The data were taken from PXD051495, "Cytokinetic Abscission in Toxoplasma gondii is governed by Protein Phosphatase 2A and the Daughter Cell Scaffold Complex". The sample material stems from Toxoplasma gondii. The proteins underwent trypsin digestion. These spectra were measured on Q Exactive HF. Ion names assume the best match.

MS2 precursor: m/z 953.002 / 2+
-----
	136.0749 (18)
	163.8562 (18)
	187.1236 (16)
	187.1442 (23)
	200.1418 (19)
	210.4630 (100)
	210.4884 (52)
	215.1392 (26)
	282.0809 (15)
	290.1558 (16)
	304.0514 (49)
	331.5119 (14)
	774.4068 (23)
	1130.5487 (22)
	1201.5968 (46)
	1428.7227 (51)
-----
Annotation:
136.0749 → imm. Y
187.1442 → a2
215.1392 → b2
774.4068 → y6
1130.5487 → y9
1201.5968 → y10
1428.7227 → y13
Putative peptide: TLYVGGLAEQVEEEVLR
Confidence: high
Modifications: none | Matched intensity: 41% | Bonds covered: 5 of 16 | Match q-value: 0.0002 | Organism: Toxoplasma gondii | Measured neutral mass: 1903.989 Da | Residues the ladder does not order: T1-L2, Y3-V4, G5-L7, E9-V11, E12-R17